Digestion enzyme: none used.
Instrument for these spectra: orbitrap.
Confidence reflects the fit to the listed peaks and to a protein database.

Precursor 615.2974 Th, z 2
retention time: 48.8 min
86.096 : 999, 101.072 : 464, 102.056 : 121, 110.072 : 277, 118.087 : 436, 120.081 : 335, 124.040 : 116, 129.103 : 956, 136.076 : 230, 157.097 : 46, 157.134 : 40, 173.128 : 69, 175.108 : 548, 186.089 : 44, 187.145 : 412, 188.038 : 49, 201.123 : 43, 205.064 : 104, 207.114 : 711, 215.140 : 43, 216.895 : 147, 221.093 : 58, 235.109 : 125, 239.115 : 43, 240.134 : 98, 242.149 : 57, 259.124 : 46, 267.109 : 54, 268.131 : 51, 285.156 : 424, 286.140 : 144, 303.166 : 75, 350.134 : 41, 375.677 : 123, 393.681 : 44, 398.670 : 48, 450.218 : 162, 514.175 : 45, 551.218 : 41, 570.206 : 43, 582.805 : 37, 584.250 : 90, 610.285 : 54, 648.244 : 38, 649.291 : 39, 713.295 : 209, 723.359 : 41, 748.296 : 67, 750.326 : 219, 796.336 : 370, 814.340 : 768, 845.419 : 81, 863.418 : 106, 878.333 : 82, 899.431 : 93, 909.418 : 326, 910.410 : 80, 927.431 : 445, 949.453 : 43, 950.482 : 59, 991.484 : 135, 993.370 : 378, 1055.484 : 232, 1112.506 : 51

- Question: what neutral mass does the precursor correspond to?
  The expression (m/z − 1.00728) × 2 evaluates to 1228.580 Da.

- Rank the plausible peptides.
  GM[+15.9949]LEHETIQGV
Match confidence: 0.99
Next best: none close

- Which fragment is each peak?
  y1+ 118.087 | y2+ 175.108 | y3+ 303.166 | b2+ 205.064 | b5+ 584.250 | b6+ 713.295 | b7+ 814.340 | b8+ 927.431 | b9+ 1055.484 | b10+ 1112.506 | y2-H2O+ 157.097 | y3-H2O+ 285.156 | y3-NH3+ 286.140 | b6-CH4SO+ 649.291 | b7-H2O+ 796.336 | b7-H2O++ 398.670 | b8-H2O+ 909.418 | b9-CH4SO+ 991.484 | a8+ 899.431 | internal-QG 186.089 | internal-TI-CO 187.145 | internal-TI 215.140 | internal-EH-CO 239.115 | internal-IQ 242.149 | internal-EH 267.109 | L/I immonium 86.096 | Q immonium 101.072 | E immonium 102.056 | H immonium 110.072